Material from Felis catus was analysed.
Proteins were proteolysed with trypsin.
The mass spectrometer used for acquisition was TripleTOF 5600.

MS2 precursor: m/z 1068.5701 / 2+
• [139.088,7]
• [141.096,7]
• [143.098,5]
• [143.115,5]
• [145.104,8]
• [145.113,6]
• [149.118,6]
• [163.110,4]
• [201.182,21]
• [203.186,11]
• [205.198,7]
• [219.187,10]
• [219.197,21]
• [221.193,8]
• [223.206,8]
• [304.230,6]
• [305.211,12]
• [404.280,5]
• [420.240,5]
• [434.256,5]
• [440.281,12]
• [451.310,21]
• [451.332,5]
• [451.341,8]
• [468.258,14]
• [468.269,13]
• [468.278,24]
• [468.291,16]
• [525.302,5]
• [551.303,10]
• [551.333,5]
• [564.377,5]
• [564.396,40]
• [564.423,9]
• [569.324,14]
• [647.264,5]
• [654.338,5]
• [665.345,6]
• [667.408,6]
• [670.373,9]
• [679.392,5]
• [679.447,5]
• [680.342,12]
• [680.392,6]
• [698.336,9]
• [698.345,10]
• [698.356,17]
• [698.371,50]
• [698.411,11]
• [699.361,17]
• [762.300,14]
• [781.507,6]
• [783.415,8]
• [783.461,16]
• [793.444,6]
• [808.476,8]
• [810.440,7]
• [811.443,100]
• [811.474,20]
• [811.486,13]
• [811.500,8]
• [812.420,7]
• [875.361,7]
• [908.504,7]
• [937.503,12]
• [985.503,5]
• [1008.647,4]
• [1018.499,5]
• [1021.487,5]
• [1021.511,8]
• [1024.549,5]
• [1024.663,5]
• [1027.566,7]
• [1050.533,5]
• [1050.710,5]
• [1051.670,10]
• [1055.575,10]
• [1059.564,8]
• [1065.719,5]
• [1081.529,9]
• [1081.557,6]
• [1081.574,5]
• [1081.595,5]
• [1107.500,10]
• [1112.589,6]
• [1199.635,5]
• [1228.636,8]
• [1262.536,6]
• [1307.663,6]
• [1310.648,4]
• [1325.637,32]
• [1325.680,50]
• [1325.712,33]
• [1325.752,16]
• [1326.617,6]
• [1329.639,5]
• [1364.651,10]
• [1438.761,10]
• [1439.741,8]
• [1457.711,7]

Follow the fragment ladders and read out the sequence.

The 2+ precursor ion, m/z 1068.5701, has neutral mass 2135.126 Da.

y fragments, read from the C-terminus, starting with one water and one proton (19.018):
y1 451.310: +432.292 = K(+304.21)
y2 564.396: +113.086 = L/I
y4 808.476: +244.080 = a gap consistent with D + E, or M(+15.99) + P
y5 937.503: +129.027 = E
y6 1024.549: +87.046 = S
y7 1081.574: +57.025 = G
y8 1228.636: +147.062 = F
y9 1325.680: +97.044 = P
y10 1438.761: +113.081 = L/I
From: last y ion; to: whole peptide (MH+); difference: 697.37 = a gap, not read here

b ladder, read from the N-terminal end, beginning with a proton (1.007):
b1 468.278: +467.271 = Y with the terminal +304.21
b2 569.324: +101.046 = T
b3 698.371: +129.047 = E
b4 811.443: +113.072 = L/I
b5 908.504: +97.061 = P
b6 1055.575: +147.071 = F
b7 1112.589: +57.014 = G
b8 1199.635: +87.046 = S
b10 1457.711: +258.076 = a mass that would fit E + E
Between the last b ion and the whole peptide (MH+ - H2O): 660.41 = a gap, not read here

Joining the ladders at b 1457.711 and y 808.476: 129.05 = E
Joining the ladders at b 1457.711 and y 564.396: 115.03 = D

Matched peptide: [iTRAQ8plex]-YTELPFGSEEDLK[iTRAQ8plex]. Calculated mass: 2135.125 Da. These steps cannot tell L from I.

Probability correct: 0.99
Explained peaks: 305.211 -> cleaved tag; 440.281 -> a1; 451.310 -> y1; 468.278 -> b1; 551.303 -> b2-H2O; 564.396 -> y2; 569.324 -> b2; 647.264 -> int PFGSEE; 654.338 -> y9-H2O(2+); 670.373 -> a3; 698.371 -> b3; 793.444 -> b4-H2O; 808.476 -> y4; 811.443 -> b4; 908.504 -> b5; 937.503 -> y5; 1024.549 -> y6; 1055.575 -> b6; 1059.564 -> p-H2O(2+); 1081.574 -> y7; 1112.589 -> b7; 1199.635 -> b8; 1228.636 -> y8; 1307.663 -> y9-H2O; 1310.648 -> b9-H2O; 1325.680 -> y9; 1438.761 -> y10; 1457.711 -> b10